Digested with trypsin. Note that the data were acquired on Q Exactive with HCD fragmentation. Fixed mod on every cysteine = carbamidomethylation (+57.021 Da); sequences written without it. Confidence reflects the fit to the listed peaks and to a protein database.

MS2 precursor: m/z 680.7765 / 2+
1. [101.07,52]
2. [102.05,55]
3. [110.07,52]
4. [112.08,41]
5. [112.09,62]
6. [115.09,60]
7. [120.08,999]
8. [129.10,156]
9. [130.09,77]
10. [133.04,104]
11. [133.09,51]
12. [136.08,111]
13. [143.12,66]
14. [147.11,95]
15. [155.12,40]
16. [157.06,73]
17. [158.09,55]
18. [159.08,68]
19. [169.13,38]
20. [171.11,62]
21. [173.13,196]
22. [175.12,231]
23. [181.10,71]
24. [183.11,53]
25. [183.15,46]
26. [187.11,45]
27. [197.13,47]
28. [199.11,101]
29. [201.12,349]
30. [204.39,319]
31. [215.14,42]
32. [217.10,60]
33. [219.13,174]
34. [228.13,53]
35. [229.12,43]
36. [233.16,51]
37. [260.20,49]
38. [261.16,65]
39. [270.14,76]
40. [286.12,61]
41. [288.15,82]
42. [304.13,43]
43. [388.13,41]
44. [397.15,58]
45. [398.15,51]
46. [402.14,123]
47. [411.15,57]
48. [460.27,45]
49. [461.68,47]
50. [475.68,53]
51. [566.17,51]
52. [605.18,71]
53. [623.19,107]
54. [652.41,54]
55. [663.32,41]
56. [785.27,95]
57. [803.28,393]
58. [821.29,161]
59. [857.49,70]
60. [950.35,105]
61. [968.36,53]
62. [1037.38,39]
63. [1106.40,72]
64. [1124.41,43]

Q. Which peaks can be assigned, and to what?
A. 219.13 [y2], 159.08 [b2], 566.17 [b5], 623.19 [b6], 821.29 [b8], 968.36 [b9], 201.12 [y2-H2O], 288.15 [y3-H2O], 388.13 [b4-H2O], 605.18 [b6-H2O], 803.28 [b8-H2O], 950.35 [b9-H2O], 1037.38 [b10-H2O], 1124.41 [b11-H2O], 171.11 [PT-CO internal], 181.10 [PT-H2O internal], 199.11 [PT internal], 120.08 [immonium F], 133.04 [immonium C(cam)]

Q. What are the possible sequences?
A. TGSCCGPTFSSLS (0.99)

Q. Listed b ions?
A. b2, b5, b6, b8 and b9.